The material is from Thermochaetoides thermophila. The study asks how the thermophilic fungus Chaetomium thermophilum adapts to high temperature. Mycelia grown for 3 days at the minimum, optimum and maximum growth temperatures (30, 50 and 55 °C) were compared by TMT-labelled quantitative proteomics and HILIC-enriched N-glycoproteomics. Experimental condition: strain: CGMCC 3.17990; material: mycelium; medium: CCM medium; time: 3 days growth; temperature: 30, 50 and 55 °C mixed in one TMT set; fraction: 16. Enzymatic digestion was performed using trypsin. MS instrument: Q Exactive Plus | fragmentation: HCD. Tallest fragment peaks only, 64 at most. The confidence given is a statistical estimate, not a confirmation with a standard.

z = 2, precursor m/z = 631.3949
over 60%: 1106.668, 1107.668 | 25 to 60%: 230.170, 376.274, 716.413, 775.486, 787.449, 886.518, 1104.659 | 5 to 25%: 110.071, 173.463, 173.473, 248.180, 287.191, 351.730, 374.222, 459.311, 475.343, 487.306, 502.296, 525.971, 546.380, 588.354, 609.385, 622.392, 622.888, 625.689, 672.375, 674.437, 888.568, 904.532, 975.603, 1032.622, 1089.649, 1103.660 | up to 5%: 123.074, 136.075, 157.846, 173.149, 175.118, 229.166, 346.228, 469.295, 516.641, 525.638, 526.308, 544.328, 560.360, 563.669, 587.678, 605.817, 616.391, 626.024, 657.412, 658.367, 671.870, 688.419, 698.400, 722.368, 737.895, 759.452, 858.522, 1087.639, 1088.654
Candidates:
* (tmt)-GSITQAVK(tmt) (prob. 0.99)
Mods: a TMT 6/10/11-plex tag on the N-terminus and a TMT 6/10/11-plex tag on K8 | Chemical formula: C50[13C]8H102N12[15N]2O16 | Precursor mass error: -4.3 ppm | Backbone bonds with an ion: 7 of 7 | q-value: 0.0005 | Measured neutral mass: 1260.775 Da | Residues whose order the peaks leave open: none
Peak assignments:
mz,ion
376.274,y1
230.170,intact tag
787.449,b6
775.486,y5
886.518,b7
716.413,b5
487.306,b3
546.380,y3
475.343,y2
622.888,precursor-NH3^2+
674.437,y4
374.222,b2
622.392,precursor-H2O^2+
459.311,a3
588.354,b4
888.568,y6
975.603,y7
287.191,b1
346.228,a2
858.522,a7
688.419,a5
698.400,b5-H2O
759.452,a6
657.412,y4-NH3
560.360,a4
469.295,b3-H2O